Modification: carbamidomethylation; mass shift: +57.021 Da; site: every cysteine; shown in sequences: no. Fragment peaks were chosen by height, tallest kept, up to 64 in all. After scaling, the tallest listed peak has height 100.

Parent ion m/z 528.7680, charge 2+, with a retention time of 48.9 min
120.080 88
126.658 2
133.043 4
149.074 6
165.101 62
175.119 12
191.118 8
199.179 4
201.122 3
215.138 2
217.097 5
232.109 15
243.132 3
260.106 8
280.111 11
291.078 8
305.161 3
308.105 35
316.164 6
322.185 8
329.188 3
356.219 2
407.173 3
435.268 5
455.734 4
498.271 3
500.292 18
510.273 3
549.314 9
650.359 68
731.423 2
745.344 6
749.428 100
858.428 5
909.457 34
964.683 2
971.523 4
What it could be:
- FCVTNIFR, 99%
Formula: C48H73N13O12S; Monoisotopic mass: 1055.5222 Da; Share of listed intensity explained: 72%; Bond coverage: 7 of 7
Fragment matches: 120.08 -> immonium F, 133.04 -> immonium C(cam), 175.12 -> y1, 201.12 -> VT internal, 232.11 -> CV-CO internal, 260.11 -> CV internal, 280.11 -> a2, 305.16 -> y2-NH3, 308.11 -> b2, 322.19 -> y2, 407.17 -> b3, 435.27 -> y3, 549.31 -> y4, 650.36 -> y5, 731.42 -> y6-H2O, 749.43 -> y6, 909.46 -> y7

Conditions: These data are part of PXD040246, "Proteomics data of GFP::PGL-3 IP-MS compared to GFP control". The specimen is from Caenorhabditis elegans. Enzyme used for proteolysis: trypsin. The instrument in this experiment was Orbitrap Exploris 480; ions were fragmented by HCD.